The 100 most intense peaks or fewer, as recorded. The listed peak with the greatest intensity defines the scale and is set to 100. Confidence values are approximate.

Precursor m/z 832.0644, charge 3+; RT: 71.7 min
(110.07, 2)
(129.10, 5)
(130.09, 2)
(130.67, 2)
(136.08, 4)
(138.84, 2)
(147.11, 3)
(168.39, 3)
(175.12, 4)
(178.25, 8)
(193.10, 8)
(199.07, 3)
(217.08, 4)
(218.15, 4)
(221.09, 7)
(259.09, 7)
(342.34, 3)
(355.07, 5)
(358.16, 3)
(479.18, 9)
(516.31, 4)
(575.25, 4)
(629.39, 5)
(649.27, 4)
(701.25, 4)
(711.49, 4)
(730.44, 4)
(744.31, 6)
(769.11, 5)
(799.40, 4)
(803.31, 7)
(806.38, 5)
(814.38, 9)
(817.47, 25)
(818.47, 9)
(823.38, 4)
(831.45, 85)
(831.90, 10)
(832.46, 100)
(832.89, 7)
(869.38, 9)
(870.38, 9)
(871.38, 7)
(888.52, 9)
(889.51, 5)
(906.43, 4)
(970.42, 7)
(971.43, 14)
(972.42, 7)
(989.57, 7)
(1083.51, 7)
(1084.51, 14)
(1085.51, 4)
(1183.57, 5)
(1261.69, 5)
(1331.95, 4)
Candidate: ESLENDKEQESDTTASTLGQIAK (prob. 0.90)
Modifications: none; Monoisotopic mass: 2493.1718 Da; Precursor neutral mass: 2493.171 Da
Fragment annotation:
129.10 y1-H2O
130.09 y1-NH3
147.11 y1
199.07 b2-H2O
217.08 b2
218.15 y2
516.31 y5
629.39 y6
730.44 y7
744.31 b13-H2O(2+)
817.47 y8
818.47 y8 M+1
888.52 y9
889.51 y9 M+1
989.57 y10

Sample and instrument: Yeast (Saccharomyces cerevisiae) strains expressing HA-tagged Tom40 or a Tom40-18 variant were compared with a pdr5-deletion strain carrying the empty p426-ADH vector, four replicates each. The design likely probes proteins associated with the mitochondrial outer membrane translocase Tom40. Conditions of this sample: organism: Saccharomyces cerevisiae. The sample was digested using trypsin. Fragmentation was done with HCD.